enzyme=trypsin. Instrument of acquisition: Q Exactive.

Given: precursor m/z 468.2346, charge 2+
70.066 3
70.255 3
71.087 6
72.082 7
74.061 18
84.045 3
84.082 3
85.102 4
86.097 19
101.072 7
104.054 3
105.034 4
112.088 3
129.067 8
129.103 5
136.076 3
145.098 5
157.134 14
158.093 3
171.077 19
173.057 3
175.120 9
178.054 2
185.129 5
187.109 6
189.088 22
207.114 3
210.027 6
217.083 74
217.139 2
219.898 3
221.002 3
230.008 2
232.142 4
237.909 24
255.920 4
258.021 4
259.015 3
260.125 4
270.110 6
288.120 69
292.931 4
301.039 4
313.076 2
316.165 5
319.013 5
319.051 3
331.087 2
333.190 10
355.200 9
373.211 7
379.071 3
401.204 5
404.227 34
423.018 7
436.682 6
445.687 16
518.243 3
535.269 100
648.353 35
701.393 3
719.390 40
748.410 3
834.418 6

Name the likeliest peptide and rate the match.
TDAIMATGR (0.99)

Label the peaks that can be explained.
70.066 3 ?
70.255 3 ?
71.087 6 ?
72.082 7 ?
74.061 18 a1
84.045 3 ?
84.082 3 ?
85.102 4 ?
86.097 19 Imm-L/I
101.072 7 ?
104.054 3 Imm-M
105.034 4 ?
112.088 3 Imm-R-NH3
129.067 8 ?
129.103 5 ?
136.076 3 ?
145.098 5 ?
157.134 14 internal AI-CO
158.093 3 y1-NH3
171.077 19 ?
173.057 3 ?
175.120 9 y1
178.054 2 ?
185.129 5 internal AI
187.109 6 ?
189.088 22 a2
207.114 3 ?
210.027 6 ?
217.083 74 b2
217.139 2 ?
219.898 3 ?
221.002 3 ?
230.008 2 ?
232.142 4 y2
237.909 24 ?
255.920 4 ?
258.021 4 ?
259.015 3 ?
260.125 4 a3
270.110 6 b3-H2O
288.120 69 b3
292.931 4 ?
301.039 4 ?
313.076 2 ?
316.165 5 y3-NH3
319.013 5 ?
319.051 3 ?
331.087 2 ?
333.190 10 y3
355.200 9 ?
373.211 7 a4
379.071 3 ?
401.204 5 b4
404.227 34 y4
423.018 7 ?
436.682 6 ?
445.687 16 ?
518.243 3 y5-NH3
535.269 100 y5
648.353 35 y6
701.393 3 ?
719.390 40 y7
748.410 3 ?
834.418 6 y8

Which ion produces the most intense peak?
m/z 535.269 is labelled y5, which refers to the last 5 residues (MATGR), charge 1+.